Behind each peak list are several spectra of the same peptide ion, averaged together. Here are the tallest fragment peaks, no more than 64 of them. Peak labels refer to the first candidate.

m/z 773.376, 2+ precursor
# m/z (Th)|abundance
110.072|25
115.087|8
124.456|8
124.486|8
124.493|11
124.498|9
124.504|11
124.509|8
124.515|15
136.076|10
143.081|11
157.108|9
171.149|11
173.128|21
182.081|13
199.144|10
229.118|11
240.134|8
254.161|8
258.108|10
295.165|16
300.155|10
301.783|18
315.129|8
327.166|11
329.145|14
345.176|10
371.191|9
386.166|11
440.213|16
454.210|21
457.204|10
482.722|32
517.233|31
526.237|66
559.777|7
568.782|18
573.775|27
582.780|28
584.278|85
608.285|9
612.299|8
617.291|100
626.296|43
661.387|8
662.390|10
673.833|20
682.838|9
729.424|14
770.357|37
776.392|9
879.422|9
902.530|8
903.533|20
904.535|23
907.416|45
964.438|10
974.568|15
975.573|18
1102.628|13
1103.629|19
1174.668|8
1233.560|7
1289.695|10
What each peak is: 110.07 imm. H, 136.08 imm. Y, 182.08 y1, 254.16 b2, 295.17 y2, 345.18 GSLS internal, 454.21 b7^2+, 482.72 b8^2+, 517.23 b9-H2O^2+, 526.24 b9^2+, 573.78 b10-H2O^2+, 582.78 b10^2+, 584.28 b5, 617.29 b11-H2O^2+, 626.30 b11^2+, 673.83 b12-H2O^2+, 682.84 b12^2+, 770.36 b6, 776.39 y7, 879.42 a7, 907.42 b7, 964.44 b8
Call: RPTNDWHGSLSLY
Certainty: 0.99
Elemental formula: C69H100N20O21
Calculated monoisotopic mass: 1544.7372 Da
Bonds covered: 9 of 12
Residues whose order the peaks leave open: R1-P2, T3-D5

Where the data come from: Sampled organism(s): Escherichia coli. The fragments were produced by HCD.